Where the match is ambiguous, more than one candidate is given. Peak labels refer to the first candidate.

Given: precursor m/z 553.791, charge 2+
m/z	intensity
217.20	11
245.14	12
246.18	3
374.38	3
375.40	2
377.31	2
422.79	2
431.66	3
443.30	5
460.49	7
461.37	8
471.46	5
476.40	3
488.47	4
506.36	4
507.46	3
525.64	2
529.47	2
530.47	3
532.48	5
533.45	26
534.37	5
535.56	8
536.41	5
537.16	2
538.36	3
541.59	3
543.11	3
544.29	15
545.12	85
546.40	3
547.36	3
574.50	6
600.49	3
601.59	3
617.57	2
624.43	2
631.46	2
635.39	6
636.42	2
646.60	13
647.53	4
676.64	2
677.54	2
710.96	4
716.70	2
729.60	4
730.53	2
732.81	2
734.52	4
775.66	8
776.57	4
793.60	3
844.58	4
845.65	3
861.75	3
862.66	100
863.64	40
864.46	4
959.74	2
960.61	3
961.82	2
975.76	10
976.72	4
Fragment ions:
375.40,y3 +VEK
476.40,y4 +T
533.45,y5 +G
646.60,y6 +I
775.66,y7 +E
862.66,y8 +S
975.76,y9 +L
488.47,y9++
245.14,b2 +ML
461.37,b4 +SE
574.50,b5 +I
631.46,b6 +G
960.61,b9 +TVE
844.58,y8-H2O
443.30,b4-H2O
217.20,a2
545.12,precursor-H2O++
534.37,y5 13C
647.53,y6 13C
776.57,y7 13C
863.64,y8 13C
976.72,y9 13C
Proposed sequence: MLSEIGTVEK (secure, 98%)
Mods: none
Elemental formula: C47H83N11O17S
Monoisotopic mass: 1105.5689 Da
Intensity explained: 72%
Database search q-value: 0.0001
Precursor neutral mass: 1105.567 Da
Residues whose order the peaks leave open: V8-E9

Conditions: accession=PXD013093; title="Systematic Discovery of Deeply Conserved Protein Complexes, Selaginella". The sample was prepared from Selaginella moellendorffii. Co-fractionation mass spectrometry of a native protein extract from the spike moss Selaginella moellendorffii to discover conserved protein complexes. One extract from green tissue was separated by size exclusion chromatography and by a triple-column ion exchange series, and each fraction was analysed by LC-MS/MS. Experimental condition: run type: fraction series; material: green tissue; extract: native protein extract, size exclusion chromatography; fraction: SEC fraction 26. The digest was prepared with trypsin. Instrument used: Orbitrap Fusion Lumos. Fragment m/z values are accurate only to about 0.5.